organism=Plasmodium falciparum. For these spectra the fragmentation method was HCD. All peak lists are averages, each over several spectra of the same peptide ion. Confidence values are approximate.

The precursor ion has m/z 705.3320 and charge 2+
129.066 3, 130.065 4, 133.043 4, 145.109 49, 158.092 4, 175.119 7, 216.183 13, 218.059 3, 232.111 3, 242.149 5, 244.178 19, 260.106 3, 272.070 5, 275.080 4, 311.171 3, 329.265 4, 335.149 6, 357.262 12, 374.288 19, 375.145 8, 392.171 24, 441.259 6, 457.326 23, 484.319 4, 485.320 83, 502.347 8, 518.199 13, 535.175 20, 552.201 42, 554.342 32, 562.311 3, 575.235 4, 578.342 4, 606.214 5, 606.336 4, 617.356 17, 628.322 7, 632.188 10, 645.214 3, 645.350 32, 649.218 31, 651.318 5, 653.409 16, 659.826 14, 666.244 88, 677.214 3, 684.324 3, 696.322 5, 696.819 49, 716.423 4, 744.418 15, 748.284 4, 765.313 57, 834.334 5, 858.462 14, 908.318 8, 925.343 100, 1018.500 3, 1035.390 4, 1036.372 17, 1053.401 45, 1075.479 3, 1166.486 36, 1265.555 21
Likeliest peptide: (itraq4)-VLQC(cam)VNC(cam)GC(cam)R
Reliability: near certain
Also possible: none found
Modifications: an iTRAQ 4-plex tag on the N-terminus, carbamidomethylation on C4, carbamidomethylation on C7 and carbamidomethylation on C9
Share of listed intensity explained: 81%
Cleavages seen: 9 of 9
Fragment assignments:
133.043 imm(C(cam))
145.109 whole tag
158.092 y1-NH3
175.119 y1
216.183 a1
218.059 int(C(cam)G)
232.111 int(C(cam)V-CO)
242.149 int(LQ)
244.178 b1
260.106 int(C(cam)V)
275.080 int(NC(cam))
329.265 a2
335.149 y2
357.262 b2
375.145 y3-NH3
392.171 y3
457.326 a3
485.320 b3
535.175 y4-NH3
552.201 y4
575.235 y9-NH3^2
617.356 a4
628.322 b4-NH3
645.350 b4
649.218 y5-NH3
666.244 y5
696.322 parent-H2O^2
696.819 parent-NH3^2
716.423 a5
744.418 b5
748.284 y6-NH3
765.313 y6
858.462 b6
908.318 y7-NH3
925.343 y7
1018.500 b7
1036.372 y8-NH3
1053.401 y8
1166.486 y9